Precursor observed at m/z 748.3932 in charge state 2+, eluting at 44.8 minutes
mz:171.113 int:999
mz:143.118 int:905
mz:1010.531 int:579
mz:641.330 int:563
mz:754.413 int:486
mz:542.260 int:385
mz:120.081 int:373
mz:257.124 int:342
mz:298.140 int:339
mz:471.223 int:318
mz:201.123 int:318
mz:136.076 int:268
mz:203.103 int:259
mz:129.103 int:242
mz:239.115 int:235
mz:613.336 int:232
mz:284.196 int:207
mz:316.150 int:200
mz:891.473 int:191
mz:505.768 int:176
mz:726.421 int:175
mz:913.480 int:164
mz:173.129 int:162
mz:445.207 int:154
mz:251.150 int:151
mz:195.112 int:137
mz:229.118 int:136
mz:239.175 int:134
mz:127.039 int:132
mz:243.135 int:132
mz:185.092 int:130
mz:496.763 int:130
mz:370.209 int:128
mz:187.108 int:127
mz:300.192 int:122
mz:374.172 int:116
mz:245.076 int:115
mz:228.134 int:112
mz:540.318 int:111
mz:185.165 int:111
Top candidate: AVISDPPFEAVLHT
Confidence: almost certain, 99%
Mods: none
Chemical formula: C69H106N16O21
Backbone bonds with an ion: 7 of 13
Protein: NAD(P)-binding protein (AA0117_g1769, A0A177D8X0)
Location: 71-84
Neutral mass: 1494.772 Da
Peptide ends: one end was not made by the enzyme
Peak labels:
  171.113 b2
  143.118 a2
  1010.531 y9
  641.330 internal-PPFEAV
  542.260 internal-PPFEA
  120.081 immonium F
  257.124 y2
  298.140 internal-ISD-H2O
  471.223 internal-PPFE
  201.123 internal-IS
  239.115 y2-H2O
  284.196 b3
  316.150 internal-ISD
  505.768 y9++
  913.480 y8
  173.129 internal-IS-CO
  445.207 internal-PFEA
  251.150 internal-LH
  195.112 internal-PP
  496.763 y9-H2O++
  370.209 y3
  300.192 internal-VIS
  374.172 internal-PFE
  540.318 y5

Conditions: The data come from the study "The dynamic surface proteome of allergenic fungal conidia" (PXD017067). The sample: organism: Alternaria alternata; material: resting conidia. Enzyme: trypsin. The data come from Q Exactive.